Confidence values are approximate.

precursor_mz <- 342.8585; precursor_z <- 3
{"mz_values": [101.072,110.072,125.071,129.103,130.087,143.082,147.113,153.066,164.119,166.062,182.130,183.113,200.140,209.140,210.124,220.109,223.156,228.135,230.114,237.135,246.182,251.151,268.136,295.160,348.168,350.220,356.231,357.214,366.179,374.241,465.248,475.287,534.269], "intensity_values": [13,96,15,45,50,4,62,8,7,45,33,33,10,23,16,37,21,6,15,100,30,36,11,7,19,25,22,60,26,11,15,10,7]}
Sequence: VHLDSTQVK
Confidence: 0.99
Modifications: none | Molecular formula: C44H75N13O15 | Monoisotopic mass: 1025.5506 Da | Mass error: +3.0 ppm | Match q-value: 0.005 | Protein's organism: Homo sapiens | Neutral mass: 1025.554 Da
Identified fragments: 101.072: immonium Q; 110.072: immonium H; 129.103: y1-H2O; 130.087: y1-NH3; 147.113: y1; 200.140: int(QV-CO); 209.140: a2; 223.156: int(HL-CO); 228.135: int(QV); 230.114: int(TQ); 237.135: b2; 246.182: y2; 251.151: int(HL); 350.220: b3; 356.231: y3-H2O; 357.214: y3-NH3; 366.179: int(HLD); 374.241: y3; 465.248: b4; 475.287: y4; 534.269: b5-H2O

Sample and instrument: Organism of origin: Homo sapiens. The proteins had been digested by trypsin. The instrument used was Q Exactive.